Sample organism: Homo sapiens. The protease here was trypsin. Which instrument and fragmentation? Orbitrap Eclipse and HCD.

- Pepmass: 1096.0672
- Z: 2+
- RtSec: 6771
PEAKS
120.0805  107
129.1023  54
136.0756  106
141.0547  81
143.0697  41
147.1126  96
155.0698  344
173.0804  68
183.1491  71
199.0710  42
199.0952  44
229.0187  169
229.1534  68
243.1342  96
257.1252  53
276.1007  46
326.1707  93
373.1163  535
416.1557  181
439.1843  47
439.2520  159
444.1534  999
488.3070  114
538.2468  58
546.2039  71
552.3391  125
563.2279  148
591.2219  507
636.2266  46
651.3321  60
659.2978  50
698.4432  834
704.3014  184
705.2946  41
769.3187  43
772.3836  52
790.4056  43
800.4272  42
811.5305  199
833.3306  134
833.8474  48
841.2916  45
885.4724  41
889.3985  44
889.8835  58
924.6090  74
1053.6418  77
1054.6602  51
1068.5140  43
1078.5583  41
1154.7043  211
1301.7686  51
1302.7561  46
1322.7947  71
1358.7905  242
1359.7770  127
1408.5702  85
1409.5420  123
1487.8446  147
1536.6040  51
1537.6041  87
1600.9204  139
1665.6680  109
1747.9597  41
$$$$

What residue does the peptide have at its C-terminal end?
Lysine (K).

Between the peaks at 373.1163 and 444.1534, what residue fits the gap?
The gap amounts to 71.0371; the matching residue is alanine (A) at residue mass 71.0371.

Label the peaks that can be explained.
mz,ion
147.1126,y1 +K
488.3070,y4 +DLI
698.4432,y6 +PI
811.5305,y7 +L
924.6090,y8 +L
1053.6418,y9 +E
1154.7043,y10 +T
1301.7686,y11 +F
1358.7905,y12 +G
1487.8446,y13 +E
1600.9204,y14 +L
373.1163,b3 +[Gln->pyro-Glu]-QM[Oxidation]N
444.1534,b4 +A
591.2219,b5 +F
704.3014,b6 +L
129.1023,y1-18
416.1557,a4
563.2279,a5
243.1342,LE internal
326.1707,PID internal
439.2520,LPID internal
552.3391,PIDLI internal
120.0805,imm(F)

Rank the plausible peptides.
* [Gln->pyro-Glu]-QM[Oxidation]NAFLEGFTELLPIDLIK	99%

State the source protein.
E3 ubiquitin-protein ligase NEDD4-like (NEDD4L, Q96PU5), residues 823 to 841.

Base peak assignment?
That peak, m/z 444.1534, is b4: the first 4 residues (QMNA), charge 1+.